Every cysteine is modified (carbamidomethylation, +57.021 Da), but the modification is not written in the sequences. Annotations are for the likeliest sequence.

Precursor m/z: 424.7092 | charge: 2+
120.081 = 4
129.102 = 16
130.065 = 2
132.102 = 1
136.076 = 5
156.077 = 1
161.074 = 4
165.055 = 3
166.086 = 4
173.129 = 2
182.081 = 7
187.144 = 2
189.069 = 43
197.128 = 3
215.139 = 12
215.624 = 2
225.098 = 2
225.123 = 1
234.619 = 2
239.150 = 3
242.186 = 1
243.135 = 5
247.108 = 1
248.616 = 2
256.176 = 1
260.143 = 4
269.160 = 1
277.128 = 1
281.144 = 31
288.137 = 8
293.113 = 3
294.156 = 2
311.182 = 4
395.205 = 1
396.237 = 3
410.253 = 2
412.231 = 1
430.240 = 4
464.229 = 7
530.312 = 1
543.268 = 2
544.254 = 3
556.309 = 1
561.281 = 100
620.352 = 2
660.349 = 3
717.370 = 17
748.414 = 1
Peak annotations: 464.229 is y4+, 561.281 is y5+, 281.144 is y5++, 660.349 is y6+, 717.370 is y7+, 189.069 is b2+, 288.137 is b3+, 543.268 is y5-H2O+, 544.254 is y5-NH3+, 161.074 is a2+, 260.143 is a3+, 197.128 is VP internal, 311.182 is PGR internal, 410.253 is VPGR internal, 412.231 is PGRT internal
Best candidate: MGVPGRTM 99%
Modified residues: none; Formula: C34H61N11O10S2; Monoisotopic mass: 847.4044 Da; Precursor error: -0.7 ppm; Intensity explained: 69%; Backbone bonds with an ion: 4 of 7; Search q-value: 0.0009; Protein match: Eukaryotic translation initiation factor 3 subunit F (EIF3F, O00303); Protein's organism: Homo sapiens; Cleavage: one end was not made by the enzyme; Stretches of unproven order: G5-M8

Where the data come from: The analysed material came from Homo sapiens. Experimental condition: strain: HEK 293T; extract: chymotrypsin digest. Enzymatic digestion was performed using chymotrypsin. MS/MS on Q Exactive, fragmentation by HCD.